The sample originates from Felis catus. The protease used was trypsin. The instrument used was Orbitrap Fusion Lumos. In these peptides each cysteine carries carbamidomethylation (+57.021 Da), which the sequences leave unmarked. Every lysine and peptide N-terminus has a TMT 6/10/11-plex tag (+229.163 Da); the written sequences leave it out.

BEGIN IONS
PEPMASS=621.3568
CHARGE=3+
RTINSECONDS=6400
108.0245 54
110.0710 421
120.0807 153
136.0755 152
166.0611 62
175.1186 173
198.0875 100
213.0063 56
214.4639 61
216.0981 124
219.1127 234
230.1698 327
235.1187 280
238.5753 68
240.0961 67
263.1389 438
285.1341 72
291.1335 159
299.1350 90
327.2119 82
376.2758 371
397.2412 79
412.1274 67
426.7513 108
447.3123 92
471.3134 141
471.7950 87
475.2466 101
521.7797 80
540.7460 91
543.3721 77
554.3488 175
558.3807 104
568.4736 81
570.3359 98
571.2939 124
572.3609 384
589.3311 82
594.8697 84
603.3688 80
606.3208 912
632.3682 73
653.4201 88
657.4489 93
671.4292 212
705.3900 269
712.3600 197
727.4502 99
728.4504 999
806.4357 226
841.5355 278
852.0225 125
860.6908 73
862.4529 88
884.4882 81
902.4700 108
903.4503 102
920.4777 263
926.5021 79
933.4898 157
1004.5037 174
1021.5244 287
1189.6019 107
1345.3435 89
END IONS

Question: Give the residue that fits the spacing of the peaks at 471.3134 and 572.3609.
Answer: Observed 101.0475, residue mass 101.0477, matched to threonine (T).

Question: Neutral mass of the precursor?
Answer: Evaluating 3 × (m/z − 1.00728) gives 1861.049 Da.

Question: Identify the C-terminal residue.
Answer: R (arginine).

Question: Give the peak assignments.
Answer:
* 175.1186 = y1+
* 198.0875 = internal-TN-H2O
* 216.0981 = internal-TN
* 230.1698 = intact tag
* 471.3134 = b3+
* 554.3488 = b4-H2O+
* 572.3609 = b4+
* 606.3208 = y6+
* 653.4201 = b5-H2O+
* 671.4292 = b5+
* 705.3900 = y7+
* 728.4504 = b6+
* 806.4357 = y8+
* 841.5355 = b7+
* 902.4700 = y9-H2O+
* 903.4503 = y9-NH3+
* 920.4777 = y9+
* 1004.5037 = y10-NH3+
* 1021.5244 = y10+

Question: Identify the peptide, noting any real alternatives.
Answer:
* GALTVGITNTVGSSISR [almost certain]